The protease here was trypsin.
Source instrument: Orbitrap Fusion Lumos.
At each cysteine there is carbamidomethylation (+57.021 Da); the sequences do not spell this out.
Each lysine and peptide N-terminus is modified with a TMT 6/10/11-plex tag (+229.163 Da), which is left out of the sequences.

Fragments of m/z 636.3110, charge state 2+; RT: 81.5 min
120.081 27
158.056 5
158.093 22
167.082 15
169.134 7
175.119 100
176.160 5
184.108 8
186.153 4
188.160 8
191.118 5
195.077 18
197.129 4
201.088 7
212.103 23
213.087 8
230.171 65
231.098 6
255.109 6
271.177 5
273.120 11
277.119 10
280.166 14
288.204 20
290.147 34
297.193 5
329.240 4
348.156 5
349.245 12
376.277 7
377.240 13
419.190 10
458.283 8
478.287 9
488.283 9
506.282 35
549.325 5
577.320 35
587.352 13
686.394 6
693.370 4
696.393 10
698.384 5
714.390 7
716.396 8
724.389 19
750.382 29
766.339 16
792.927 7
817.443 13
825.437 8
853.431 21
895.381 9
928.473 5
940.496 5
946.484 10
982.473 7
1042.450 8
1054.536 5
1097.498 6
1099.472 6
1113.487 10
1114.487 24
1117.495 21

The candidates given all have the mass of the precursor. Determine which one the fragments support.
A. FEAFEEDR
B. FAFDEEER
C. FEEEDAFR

A
Matching b and y ions: 13 for A, 4 for B and 6 for C.

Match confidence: near certain, 99%
Interpreted peaks:
imm(F): 120.08
y1-NH3: 158.09
y1: 175.12
internal-EA: 201.09
whole tag: 230.17
y2-NH3: 273.12
internal-FE: 277.12
y2: 290.15
y5²⁺: 348.16
a1: 349.25
b1: 377.24
y3: 419.19
a2: 478.29
b2: 506.28
a3: 549.33
b3: 577.32
a4: 696.39
b4: 724.39
y6: 766.34
a5: 825.44
b5: 853.43
y7: 895.38
b6: 982.47
b7: 1097.50